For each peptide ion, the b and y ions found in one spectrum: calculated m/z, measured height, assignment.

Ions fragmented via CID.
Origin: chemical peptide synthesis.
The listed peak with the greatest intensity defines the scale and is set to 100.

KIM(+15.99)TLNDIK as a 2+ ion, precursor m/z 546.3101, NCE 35
242.186	7	b2+
245.137	1	y4++
260.197	50	y2+
359.202	1	b6++
375.224	1	y3+
389.222	2	b3+
416.715	2	b7++
473.257	1	b8++
482.263	3	y8++
489.267	2	y4+
490.269	1	b4+
602.351	1	y5+
603.353	3	b5+
703.398	7	y6+
717.396	1	b6+
832.423	100	b7+
850.434	13	y7+
945.507	14	b8+
963.518	14	y8+

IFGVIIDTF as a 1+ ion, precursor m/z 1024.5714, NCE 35
318.181	7	b3+
382.161	1	y3+
417.250	44	b4+
495.245	5	y4+
530.334	100	b5+
608.329	20	y5+
643.418	80	b6+
707.397	3	y6+
758.445	69	b7+
764.419	10	y7+
859.492	99	b8+
911.487	3	y8+

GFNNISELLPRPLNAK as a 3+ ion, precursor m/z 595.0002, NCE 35
205.097	2	b2+
218.150	1	y2+
223.142	1	y4++
271.668	1	y5++
319.140	1	b3+
332.193	1	y3+
349.719	1	y6++
398.245	8	y7++
433.183	2	b4+
445.277	1	y4+
454.787	15	y8++
511.329	5	y9++
542.330	1	y5+
546.267	13	b5+
575.851	11	y10++
619.367	100	y11++
621.336	1	b11++
633.299	1	b6+
675.909	20	y12++
698.431	1	y6+
726.404	1	b13++
732.930	19	y13++
762.342	1	b7+
783.425	1	b14++
789.952	53	y14++
795.484	1	y7+
818.944	1	b15++
863.486	1	y15++
875.426	2	b8+
908.568	1	y8+
988.510	1	b9+
1021.652	1	y9+
1150.694	1	y10+
1237.726	1	y11+
1241.664	1	b11+

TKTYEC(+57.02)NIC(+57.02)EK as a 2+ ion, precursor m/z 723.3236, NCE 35
230.150	15	b2+
276.155	2	y2+
312.155	1	b5++
331.198	6	b3+
332.160	1	y5++
392.171	1	b6++
412.175	1	y6++
436.186	18	y3+
449.192	1	b7++
494.261	5	b4+
505.734	1	b8++
549.270	6	y4+
558.228	1	y8++
585.750	1	b9++
608.752	1	y9++
623.304	12	b5+
650.271	1	b10++
663.313	9	y5+
672.800	12	y10++
783.334	4	b6+
823.344	38	y6+
897.377	3	b7+
952.386	29	y7+
1010.461	14	b8+
1115.450	49	y8+
1170.492	7	b9+
1216.497	100	y9+
1299.534	10	b10+

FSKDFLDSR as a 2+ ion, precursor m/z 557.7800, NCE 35
175.119	2	y1+
235.108	3	b2+
239.618	1	b4++
262.151	100	y2+
313.153	1	b5++
319.169	1	y5++
363.203	5	b3+
376.682	1	y6++
377.178	8	y3+
427.208	18	b7++
440.730	38	y7++
470.724	1	b8++
478.230	15	b4+
484.246	16	y8++
490.262	11	y4+
625.298	10	b5+
637.330	29	y5+
738.382	5	b6+
752.357	68	y6+
853.409	92	b7+
880.452	14	y7+
940.441	1	b8+
967.484	8	y8+

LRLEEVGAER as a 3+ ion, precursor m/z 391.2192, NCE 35
175.119	1	y1+
188.103	2	y3++
192.142	1	b3++
216.614	15	y4++
256.663	2	b4++
266.148	16	y5++
270.192	2	b2+
304.162	10	y2+
321.184	10	b5++
330.669	1	y6++
370.719	64	b6++
375.199	12	y3+
399.229	7	b7++
432.220	100	y4+
434.748	6	b8++
451.733	1	y8++
499.269	1	b9++
512.319	3	b4+
529.783	1	y9++
531.289	6	y5+
641.362	26	b5+
660.331	1	y6+
740.430	9	b6+
797.452	1	b7+

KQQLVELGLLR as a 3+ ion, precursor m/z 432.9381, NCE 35
129.084	2	b2++
175.119	4	y1+
201.147	1	y3++
229.658	1	y4++
249.655	1	b4++
257.161	1	b2+
286.200	26	y5++
288.203	14	y2+
299.190	19	b5++
350.721	9	y6++
363.711	27	b6++
385.219	1	b3+
400.255	1	y7++
401.287	18	y3+
420.253	79	b7++
448.764	22	b8++
456.797	1	y8++
458.309	100	y4+
498.303	13	b4+
505.306	13	b9++
520.827	1	y9++
561.848	7	b10++
571.393	18	y5+
584.856	3	y10++
597.372	13	b5+
700.435	19	y6+
726.414	27	b6+
799.504	1	y7+
839.499	1	b7+
896.520	1	b8+
1009.604	1	b9+
1040.646	1	y9+

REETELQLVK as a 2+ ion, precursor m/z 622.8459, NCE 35
246.181	17	y2+
286.151	3	b2+
323.146	1	b5++
359.265	13	y3+
379.688	17	b6++
415.194	10	b3+
443.717	17	b7++
480.274	1	y8++
487.324	4	y4+
500.259	31	b8++
516.241	5	b4+
549.793	3	b9++
600.408	25	y5+
645.284	70	b5+
729.451	2	y6+
758.368	26	b6+
830.498	9	y7+
886.427	100	b7+
959.541	3	y8+
999.511	88	b8+
1088.583	5	y9+
1098.579	64	b9+

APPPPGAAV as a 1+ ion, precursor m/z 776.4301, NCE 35
260.160	1	y3+
266.150	1	b3+
317.182	1	y4+
363.203	1	b4+
414.235	4	y5+
460.255	1	b5+
511.287	10	y6+
517.277	2	b6+
588.314	7	b7+
608.340	100	y7+
659.351	9	b8+
705.393	8	y8+

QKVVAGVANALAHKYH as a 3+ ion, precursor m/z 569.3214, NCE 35
156.077	1	y1+
224.121	1	y3++
228.152	1	b4++
257.161	1	b2+
292.651	4	y4++
319.140	6	y2+
328.169	4	y5++
356.229	2	b3+
377.235	1	b8++
384.711	4	y6++
420.230	3	y7++
434.256	1	b9++
447.235	7	y3+
455.298	3	b4+
469.775	1	b10++
477.251	5	y8++
512.770	9	y9++
526.317	2	b11++
526.335	2	b5+
561.835	1	b12++
562.304	2	y10++
583.356	1	b6+
584.294	10	y4+
590.815	42	y11++
626.333	48	y12++
630.365	2	b13++
655.331	13	y5+
675.867	33	y13++
682.425	1	b7+
694.412	2	b14++
725.402	100	y14++
753.462	3	b8+
768.415	19	y6+
775.944	15	b15++
789.449	1	y15++
839.452	2	y7+
867.505	1	b9+
938.542	1	b10+
953.495	2	y8+
1024.532	1	y9+
1051.626	1	b11+
1122.663	1	b12+
1123.601	1	y10+
1180.622	1	y11+
1251.659	1	y12+
1259.722	1	b13+
1350.728	1	y13+
1387.817	1	b14+

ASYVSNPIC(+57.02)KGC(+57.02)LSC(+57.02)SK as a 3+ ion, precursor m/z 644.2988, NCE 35
234.145	1	y2+
241.107	1	y4++
297.649	1	y5++
322.140	5	b3+
377.665	2	y6++
394.175	5	y3+
406.175	1	y7++
421.208	10	b4+
470.223	7	y8++
481.208	14	y4+
508.240	3	b5+
550.238	8	y9++
560.776	1	b10++
589.287	8	b11++
594.292	12	y5+
622.283	9	b6+
655.307	34	y11++
669.302	7	b12++
712.328	30	y12++
719.336	1	b7+
725.844	8	b13++
754.322	6	y6+
755.844	100	y13++
769.361	4	b14++
805.378	55	y14++
811.344	3	y7+
832.420	1	b8+
849.376	4	b15++
886.910	53	y15++
892.892	2	b16++
930.426	8	y16++
939.439	1	y8+
992.451	2	b9+
1099.469	1	y9+
1120.546	1	b10+
1177.567	1	b11+
1212.553	1	y10+
1337.598	1	b12+

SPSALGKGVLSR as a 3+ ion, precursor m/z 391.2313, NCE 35
175.119	2	y1+
185.092	37	b2+
188.121	4	y3++
237.655	2	y4++
262.151	8	y2+
266.166	3	y5++
272.124	7	b3+
321.184	2	b7++
330.214	7	y6++
343.161	14	b4+
349.695	2	b8++
358.724	19	y7++
375.235	30	y3+
399.229	6	b9++
415.266	70	y8++
450.785	32	y9++
455.771	5	b10++
456.245	11	b5+
474.303	4	y4+
494.301	100	y10++
499.287	1	b11++
513.267	2	b6+
531.325	11	y5+
542.827	18	y11++
641.362	4	b7+
659.420	1	y6+
698.383	3	b8+
716.441	1	y7+
797.452	2	b9+
829.525	1	y8+

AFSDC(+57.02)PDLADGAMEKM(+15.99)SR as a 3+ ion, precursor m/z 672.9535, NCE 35
205.097	1	y3++
219.113	5	b2+
262.151	1	y2+
269.144	1	y4++
306.145	2	b3+
333.666	1	y5++
399.186	1	y6++
409.186	1	y3+
421.172	3	b4+
463.215	4	y8++
520.729	2	y9++
537.281	1	y4+
556.247	2	y10++
581.202	5	b5+
612.789	2	y11++
678.255	1	b6+
718.829	24	y13++
793.282	1	b7+
797.364	1	y6+
798.844	23	y14++
804.837	1	b15++
856.358	18	y15++
868.402	1	y7+
878.355	1	b16++
899.874	100	y16++
906.366	2	b8+
921.871	1	b17++
925.423	1	y8+
973.408	1	y17++
977.403	1	b9+
1040.450	1	y9+
1092.430	1	b10+
1111.487	1	y10+
1220.489	1	b12+
1224.571	1	y11+
1351.529	1	b13+

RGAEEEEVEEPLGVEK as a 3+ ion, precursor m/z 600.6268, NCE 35
207.608	1	b4++
214.130	1	b2+
272.130	1	b5++
273.168	1	y5++
276.155	23	y2+
285.167	1	b3+
321.695	13	y6++
336.651	1	b6++
375.224	2	y3+
386.216	5	y7++
401.172	11	b7++
414.210	3	b4+
432.245	9	y4+
450.707	33	b8++
450.737	33	y8++
500.271	16	y9++
515.228	50	b9++
543.252	3	b5+
545.329	2	y5+
564.793	3	y10++
579.749	97	b10++
628.276	3	b11++
629.314	2	y11++
642.382	53	y6+
672.295	8	b6+
684.818	9	b12++
713.328	13	b13++
758.357	1	y13++
762.862	100	b14++
771.425	35	y7+
801.337	37	b7+
822.386	1	y15++
827.384	13	b15++
900.406	56	b8+
900.467	56	y8+
999.536	3	y9+
1029.448	6	b9+
1128.578	1	y10+
1158.491	4	b10+
1257.621	1	y11+
1425.649	1	b13+